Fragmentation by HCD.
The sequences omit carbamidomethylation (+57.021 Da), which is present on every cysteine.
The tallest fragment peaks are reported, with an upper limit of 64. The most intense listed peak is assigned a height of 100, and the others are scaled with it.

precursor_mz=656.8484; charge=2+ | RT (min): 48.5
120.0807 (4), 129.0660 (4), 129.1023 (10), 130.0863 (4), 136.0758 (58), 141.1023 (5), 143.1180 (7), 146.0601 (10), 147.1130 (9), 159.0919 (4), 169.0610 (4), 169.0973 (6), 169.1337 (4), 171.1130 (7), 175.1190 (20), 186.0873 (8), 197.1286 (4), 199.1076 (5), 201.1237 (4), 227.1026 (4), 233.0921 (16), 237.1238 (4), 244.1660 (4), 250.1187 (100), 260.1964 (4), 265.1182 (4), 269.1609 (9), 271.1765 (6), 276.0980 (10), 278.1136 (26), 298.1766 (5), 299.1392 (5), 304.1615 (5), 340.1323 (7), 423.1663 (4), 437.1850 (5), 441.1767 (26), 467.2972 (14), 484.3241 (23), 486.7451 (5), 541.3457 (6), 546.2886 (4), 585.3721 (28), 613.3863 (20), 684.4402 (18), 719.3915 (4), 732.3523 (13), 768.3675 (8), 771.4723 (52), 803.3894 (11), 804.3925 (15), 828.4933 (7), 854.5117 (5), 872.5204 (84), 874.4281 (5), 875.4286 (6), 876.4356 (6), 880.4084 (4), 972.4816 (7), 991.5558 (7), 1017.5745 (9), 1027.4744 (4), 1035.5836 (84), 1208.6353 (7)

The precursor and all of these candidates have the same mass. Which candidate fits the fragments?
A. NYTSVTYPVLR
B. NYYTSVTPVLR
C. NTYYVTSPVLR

Result: B, NYYTSVTPVLR.

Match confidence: 99%
Assigned peaks: 136.0758 immonium Y, 169.1337 int PV-CO, 171.1130 int TP-CO, 175.1190 y1, 197.1286 int PV, 199.1076 int TP, 201.1237 int VT, 237.1238 int YT-CO, 250.1187 a2, 265.1182 int YT, 271.1765 y2-NH3, 278.1136 b2, 298.1766 int VTP, 423.1663 b3-H2O, 441.1767 b3, 467.2972 y4-NH3, 484.3241 y4, 585.3721 y5, 684.4402 y6, 771.4723 y7, 854.5117 y8-H2O, 872.5204 y8, 1017.5745 y9-H2O, 1035.5836 y9